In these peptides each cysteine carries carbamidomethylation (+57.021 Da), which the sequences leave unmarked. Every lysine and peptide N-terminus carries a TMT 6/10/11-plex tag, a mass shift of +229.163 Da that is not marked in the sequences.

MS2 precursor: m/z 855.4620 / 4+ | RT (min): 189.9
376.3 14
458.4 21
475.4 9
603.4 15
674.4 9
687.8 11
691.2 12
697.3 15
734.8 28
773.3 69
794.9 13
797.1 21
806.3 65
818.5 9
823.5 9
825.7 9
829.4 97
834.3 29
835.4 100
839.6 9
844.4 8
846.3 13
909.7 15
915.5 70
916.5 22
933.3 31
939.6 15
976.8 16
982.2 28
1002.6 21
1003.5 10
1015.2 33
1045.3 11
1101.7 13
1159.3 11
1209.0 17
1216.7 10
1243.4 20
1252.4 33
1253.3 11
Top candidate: MFAAFPTTKTYFSHIDVSPGSAQVK selected as M+1
Estimated confidence: 0.40
Also possible: something unlisted (prob. 0.60)
Measured neutral mass: 3417.819 Da (M+1 peak)
Peak assignments: b18(3+) (835.4) | y7 (915.5) | b16(3+) (773.3) | b17(3+) (806.3) | b24(3+) (1015.2) | b18(2+) (1252.4) | b12(2+) (933.3) | b15(3+) (734.8) | b23(3+) (982.2) | y7 isotope (916.5) | y8 (1002.6) | b17(2+) (1209.0) | b13(2+) (976.8) | b14(3+) (697.3) | y3 (603.4) | y1 (376.3) | y9 or b15(2+) (1101.7) | b14(2+) (1045.3) | b16(2+) (1159.3) | y8 isotope (1003.5) | y10 (1216.7) | y6 (818.5) | y4 (674.4) | y2 (475.4)

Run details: Sample: Rattus norvegicus. The sample: strain: Han Wistar (RjHan:WI); time: 12 weeks on diet; diet: CDAA and CSAA animals mixed in one TMT plex. Digestion was done with trypsin. The peptide ions were fragmented by CID; the mass spectrometer was Orbitrap Fusion Lumos. Fragment masses are of low resolution, good to about 0.5 m/z.